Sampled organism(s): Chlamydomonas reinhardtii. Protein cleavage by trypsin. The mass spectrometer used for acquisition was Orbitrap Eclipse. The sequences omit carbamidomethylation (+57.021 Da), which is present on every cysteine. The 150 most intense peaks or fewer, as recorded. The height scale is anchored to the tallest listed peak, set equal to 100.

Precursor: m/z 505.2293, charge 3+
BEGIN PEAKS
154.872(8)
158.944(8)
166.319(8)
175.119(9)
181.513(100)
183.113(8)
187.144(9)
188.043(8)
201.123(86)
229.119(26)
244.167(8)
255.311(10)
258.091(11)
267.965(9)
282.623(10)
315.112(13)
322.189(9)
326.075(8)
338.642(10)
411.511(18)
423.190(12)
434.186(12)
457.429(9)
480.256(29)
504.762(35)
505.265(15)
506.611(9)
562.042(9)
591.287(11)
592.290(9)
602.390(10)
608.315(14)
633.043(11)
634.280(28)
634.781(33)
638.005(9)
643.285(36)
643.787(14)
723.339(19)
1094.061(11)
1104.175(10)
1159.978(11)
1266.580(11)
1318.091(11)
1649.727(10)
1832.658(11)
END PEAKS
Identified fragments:
a2	201.12
y11^2+	643.29
y11-18^2+ isotope	634.78
y4	480.26
y11-18^2+	634.28
b2	229.12
y6	723.34
y5	608.32
y11^2+ isotope	643.79
PCG internal	315.11
PC internal	258.09
y5-17	591.29
y1	175.12
y2	322.19
Match: DLPCGFTDQGTFR
How sure: 99%
PTMs: only the fixed ones; Chemical formula: C65H96N18O22S; Monoisotopic mass: 1512.6667 Da; Mass error: -0.4 ppm; Intensity explained: 44%; Source protein: FAS1 domain-containing protein (CHLRE_12g492700v5, A0A2K3D1W1); Position in protein: 308-320; Protein's organism: Chlamydomonas reinhardtii; Precursor neutral mass: 1512.666 Da; Residues whose order the peaks leave open: D1-L2, P3-T7, G10-T11